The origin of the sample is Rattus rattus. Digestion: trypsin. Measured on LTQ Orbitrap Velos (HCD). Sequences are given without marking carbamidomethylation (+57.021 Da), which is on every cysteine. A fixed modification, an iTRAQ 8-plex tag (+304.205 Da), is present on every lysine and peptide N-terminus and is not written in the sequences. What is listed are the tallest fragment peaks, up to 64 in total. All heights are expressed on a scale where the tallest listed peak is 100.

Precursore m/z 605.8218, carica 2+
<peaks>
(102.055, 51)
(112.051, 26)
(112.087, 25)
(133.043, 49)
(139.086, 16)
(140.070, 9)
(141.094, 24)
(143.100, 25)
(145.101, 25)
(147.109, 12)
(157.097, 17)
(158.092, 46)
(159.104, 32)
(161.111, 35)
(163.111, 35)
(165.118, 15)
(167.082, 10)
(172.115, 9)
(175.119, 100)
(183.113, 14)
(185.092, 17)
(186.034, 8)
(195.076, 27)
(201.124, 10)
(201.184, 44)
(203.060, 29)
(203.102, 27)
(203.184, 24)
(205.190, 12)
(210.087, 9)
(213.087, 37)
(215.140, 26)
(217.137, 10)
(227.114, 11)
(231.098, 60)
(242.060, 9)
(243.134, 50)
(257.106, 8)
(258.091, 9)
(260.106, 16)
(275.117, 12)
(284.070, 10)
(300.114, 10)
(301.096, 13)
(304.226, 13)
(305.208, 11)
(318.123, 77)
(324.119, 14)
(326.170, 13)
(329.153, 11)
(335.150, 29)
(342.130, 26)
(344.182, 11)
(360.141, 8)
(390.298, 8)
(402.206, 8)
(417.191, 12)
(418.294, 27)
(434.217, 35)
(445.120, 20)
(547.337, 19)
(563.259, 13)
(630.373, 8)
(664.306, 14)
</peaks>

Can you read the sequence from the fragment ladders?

Precursor: m/z 605.8218; charge: 2+; neutral mass: 1209.629 Da.

From a start of water plus a proton (19.018), the y ions read from the C-terminal end:
y1 175.119: +156.101 = R
y2 335.150: +160.031 = C(+57.02)
y3 434.217: +99.067 = V
y4 563.259: +129.042 = E
y5 664.306: +101.047 = T
Gap from the last y ion to MH+: 546.33 = tentatively E + L/I, after taking off the terminal +304.21, order unknown

b series read N-terminus first; origin at a proton (1.007):
b1 418.294: +417.287 = L/I with the terminal +304.21
b2 547.337: +129.043 = E

Peptide matched to the spectrum: IETEVCR, computed mass 1209.633 Da. Note that the steps do not separate L from I.

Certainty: 99%
Annotation: y1 at 175.12; y2-NH3 at 318.12; imm. E at 102.06; imm. C(cam) at 133.04; y1-NH3 at 158.09; y3 at 434.22; y2 at 335.15; b1 at 418.29; internal-ETE-H2O at 342.13; imm. R-NH3 at 112.09; b2 at 547.34; y5 at 664.31; y4 at 563.26; y3-NH3 at 417.19; whole tag at 305.21; internal-ETE at 360.14; b3-H2O at 630.37; a1 at 390.30